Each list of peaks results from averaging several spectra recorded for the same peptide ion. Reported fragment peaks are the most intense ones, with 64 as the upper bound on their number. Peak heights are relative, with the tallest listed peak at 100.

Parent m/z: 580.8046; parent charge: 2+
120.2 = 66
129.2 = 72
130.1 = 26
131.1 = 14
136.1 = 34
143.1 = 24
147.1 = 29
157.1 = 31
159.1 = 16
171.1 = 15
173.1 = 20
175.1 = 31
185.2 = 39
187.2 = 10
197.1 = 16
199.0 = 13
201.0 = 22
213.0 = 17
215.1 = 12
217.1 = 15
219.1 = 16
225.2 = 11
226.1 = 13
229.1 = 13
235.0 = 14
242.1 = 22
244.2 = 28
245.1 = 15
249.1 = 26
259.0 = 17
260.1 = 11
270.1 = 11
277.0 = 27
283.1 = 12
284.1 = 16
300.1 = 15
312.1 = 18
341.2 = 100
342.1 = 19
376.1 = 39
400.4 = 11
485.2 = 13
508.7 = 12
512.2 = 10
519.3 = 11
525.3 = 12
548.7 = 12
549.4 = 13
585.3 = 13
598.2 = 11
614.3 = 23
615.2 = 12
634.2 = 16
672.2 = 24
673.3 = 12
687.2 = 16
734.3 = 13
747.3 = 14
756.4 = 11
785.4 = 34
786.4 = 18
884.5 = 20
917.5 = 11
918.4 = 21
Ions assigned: y1 +K (147.1), y2 +P (244.2), y3 +P (341.2), y5 +PF (585.3), y6 +S (672.2), y7 +I (785.4), y8 +V (884.5), b2 +M[+15.9949]E (277.0), b3 +V (376.1), b8 (917.5), y2-H2O (226.1), b2-H2O (259.0), a2 (249.1), imm(F) (120.2), y7 M+1 (786.4)
Possible identities:
#1 M[+15.9949]EVISPFPPK: very high
Modifications: oxidation on M1
Formula: C54H85N11O15S
Order taken from the database: M1-E2, P6-F7

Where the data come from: Source organism: Zea mays. Fragmentation = HCD. Fragment m/z values are accurate only to about 0.5.